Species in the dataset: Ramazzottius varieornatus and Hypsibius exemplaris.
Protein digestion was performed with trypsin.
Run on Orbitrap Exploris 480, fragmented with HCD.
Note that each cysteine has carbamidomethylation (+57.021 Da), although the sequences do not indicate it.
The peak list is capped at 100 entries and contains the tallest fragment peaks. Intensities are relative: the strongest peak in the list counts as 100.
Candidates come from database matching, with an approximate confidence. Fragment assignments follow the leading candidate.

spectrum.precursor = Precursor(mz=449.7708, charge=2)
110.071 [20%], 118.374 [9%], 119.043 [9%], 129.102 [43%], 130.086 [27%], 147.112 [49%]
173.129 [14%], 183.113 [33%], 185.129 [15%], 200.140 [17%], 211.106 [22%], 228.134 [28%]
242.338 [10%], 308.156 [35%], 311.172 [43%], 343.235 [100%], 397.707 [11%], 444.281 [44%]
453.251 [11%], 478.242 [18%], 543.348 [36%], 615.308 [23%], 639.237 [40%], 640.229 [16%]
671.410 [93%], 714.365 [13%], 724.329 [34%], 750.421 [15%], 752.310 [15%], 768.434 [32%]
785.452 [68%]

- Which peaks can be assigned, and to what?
  * 147.112 = y1+ +K
* 343.235 = y3+ +PV
* 444.281 = y4+ +T
* 543.348 = y5+ +V
* 671.410 = y7+ +GA
* 785.452 = y8+ +N
* 228.134 = b2+ +LN
* 129.102 = y1-H2O+
* 130.086 = y1-NH3+
* 768.434 = y8-NH3+
* 211.106 = b2-NH3+
* 200.140 = a2+

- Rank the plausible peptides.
  1. LNGAVTPVK (near certain, 99%)